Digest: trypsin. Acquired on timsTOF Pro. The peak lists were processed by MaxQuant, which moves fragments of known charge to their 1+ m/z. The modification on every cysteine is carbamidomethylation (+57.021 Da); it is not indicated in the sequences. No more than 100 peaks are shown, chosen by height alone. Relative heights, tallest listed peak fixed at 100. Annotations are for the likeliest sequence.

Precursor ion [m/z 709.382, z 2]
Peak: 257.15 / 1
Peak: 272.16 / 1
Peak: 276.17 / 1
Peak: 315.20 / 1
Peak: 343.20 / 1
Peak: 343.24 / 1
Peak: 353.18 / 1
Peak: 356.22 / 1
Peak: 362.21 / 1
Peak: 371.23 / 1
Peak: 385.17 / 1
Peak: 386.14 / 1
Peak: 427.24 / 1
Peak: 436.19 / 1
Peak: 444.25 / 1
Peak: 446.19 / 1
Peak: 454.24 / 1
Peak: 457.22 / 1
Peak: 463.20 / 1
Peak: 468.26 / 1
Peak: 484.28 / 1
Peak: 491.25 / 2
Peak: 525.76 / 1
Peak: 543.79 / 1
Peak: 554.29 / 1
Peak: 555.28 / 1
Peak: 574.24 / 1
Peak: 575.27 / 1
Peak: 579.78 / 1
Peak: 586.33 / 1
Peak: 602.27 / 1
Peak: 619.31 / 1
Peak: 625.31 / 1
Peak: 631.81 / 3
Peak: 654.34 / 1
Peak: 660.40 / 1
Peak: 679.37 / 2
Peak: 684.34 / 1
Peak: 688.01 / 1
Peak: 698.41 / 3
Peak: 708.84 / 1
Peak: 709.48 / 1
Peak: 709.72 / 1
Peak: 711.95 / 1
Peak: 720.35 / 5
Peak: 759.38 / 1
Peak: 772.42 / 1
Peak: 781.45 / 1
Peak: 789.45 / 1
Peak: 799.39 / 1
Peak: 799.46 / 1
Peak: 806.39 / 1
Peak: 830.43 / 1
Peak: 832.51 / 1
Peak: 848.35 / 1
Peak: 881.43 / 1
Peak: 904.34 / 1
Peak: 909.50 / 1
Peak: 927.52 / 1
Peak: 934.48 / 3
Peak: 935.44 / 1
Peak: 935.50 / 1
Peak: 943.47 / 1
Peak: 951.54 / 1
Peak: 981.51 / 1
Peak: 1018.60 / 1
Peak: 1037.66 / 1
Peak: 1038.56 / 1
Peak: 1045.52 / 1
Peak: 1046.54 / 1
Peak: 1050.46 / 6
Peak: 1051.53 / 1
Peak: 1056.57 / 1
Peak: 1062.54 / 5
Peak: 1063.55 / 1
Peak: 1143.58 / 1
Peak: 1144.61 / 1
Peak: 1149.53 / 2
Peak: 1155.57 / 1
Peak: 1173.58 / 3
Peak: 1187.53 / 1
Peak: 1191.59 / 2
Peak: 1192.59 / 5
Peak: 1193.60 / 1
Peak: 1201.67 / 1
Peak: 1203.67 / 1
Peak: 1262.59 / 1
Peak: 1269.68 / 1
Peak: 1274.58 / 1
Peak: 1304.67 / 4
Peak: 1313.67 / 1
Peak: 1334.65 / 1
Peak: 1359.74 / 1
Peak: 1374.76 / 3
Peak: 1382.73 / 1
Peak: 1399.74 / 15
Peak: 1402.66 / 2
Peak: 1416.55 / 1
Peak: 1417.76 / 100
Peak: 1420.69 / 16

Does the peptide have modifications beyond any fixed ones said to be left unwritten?
Yes, the peptide is modified: hydroxyisobutyrylation on K5.

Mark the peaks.
y3 362.21, y4 491.25, y5 619.31, y6 720.35, y7 934.48, y8 1062.54, y9 1191.59, y10 1304.67, b3 356.22, b4 484.28, b5 698.41, b6 799.46, b7 927.52, b8 1056.57, b9 1143.58, y8-NH3 1045.52, y9-H2O 1173.58, b6-H2O 781.45, b7-H2O 909.50, b8-H2O 1038.56, p 1417.76, y8 isotope 1063.55

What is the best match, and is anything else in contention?
LLEQK[hydroxyisobutyryl]TQESQK
Chance of being right: 90%
Competing matches: -

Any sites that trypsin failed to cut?
No missed sites.

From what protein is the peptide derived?
BUB3-interacting and GLEBS motif-containing protein ZNF207 (Znf207, Q9JMD0), residues 96 to 106 (not unique: other genes encoding it, 1).

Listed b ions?
b3, b4, b5, b6, b7, b8 and b9.